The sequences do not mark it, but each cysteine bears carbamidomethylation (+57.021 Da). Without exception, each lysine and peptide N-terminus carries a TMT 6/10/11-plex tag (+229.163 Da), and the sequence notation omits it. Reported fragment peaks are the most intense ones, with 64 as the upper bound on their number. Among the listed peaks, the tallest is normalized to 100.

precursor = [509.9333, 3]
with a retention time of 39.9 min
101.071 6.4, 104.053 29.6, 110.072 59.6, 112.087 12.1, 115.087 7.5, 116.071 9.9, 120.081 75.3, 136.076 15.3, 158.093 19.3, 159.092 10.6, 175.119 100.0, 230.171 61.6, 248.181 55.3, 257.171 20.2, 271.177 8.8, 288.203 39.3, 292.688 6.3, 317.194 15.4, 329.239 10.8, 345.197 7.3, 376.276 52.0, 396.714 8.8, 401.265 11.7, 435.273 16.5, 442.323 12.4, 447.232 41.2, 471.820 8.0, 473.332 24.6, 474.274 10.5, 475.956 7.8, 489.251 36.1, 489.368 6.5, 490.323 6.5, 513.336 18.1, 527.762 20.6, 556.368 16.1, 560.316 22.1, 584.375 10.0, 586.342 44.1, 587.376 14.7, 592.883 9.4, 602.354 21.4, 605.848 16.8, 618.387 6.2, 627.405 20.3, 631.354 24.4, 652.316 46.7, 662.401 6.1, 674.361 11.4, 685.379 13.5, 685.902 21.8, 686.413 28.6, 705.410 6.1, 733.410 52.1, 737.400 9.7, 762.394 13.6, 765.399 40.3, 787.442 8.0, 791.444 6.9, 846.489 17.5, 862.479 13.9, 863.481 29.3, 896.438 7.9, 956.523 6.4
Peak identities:
175.119,y1
447.232,y4
560.316,y5
631.354,y6
762.394,y7
489.251,b3
652.316,b4
765.399,b5
896.438,b6
158.093,y1-NH3
737.400,a5
101.071,imm(Q)
104.053,imm(M)
112.087,imm(R-NH3)
136.076,imm(Y)
230.171,cleaved tag
Possible identities:
#1 GSDYLMALGSQR picked at isotope +1 (confidence 90%)
#2 RYQDFDWLR (confidence 5%)
The fragments do not clearly separate these candidates.
Modifications: only the fixed ones
Monoisotopic mass: 1525.7762 Da
Matched intensity: 35%
Order not fixed by the main ion series: G1-D3, G9-Q11

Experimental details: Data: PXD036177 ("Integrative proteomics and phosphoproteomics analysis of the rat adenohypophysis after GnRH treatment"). The biological source of the sample is Rattus norvegicus. Conditions of this sample: material: adenohypophysis; multiplexed conditions: negative control and GnRH (gonadorelin) treated. Peptides were generated by digestion with trypsin. Measured on Q Exactive HF (HCD).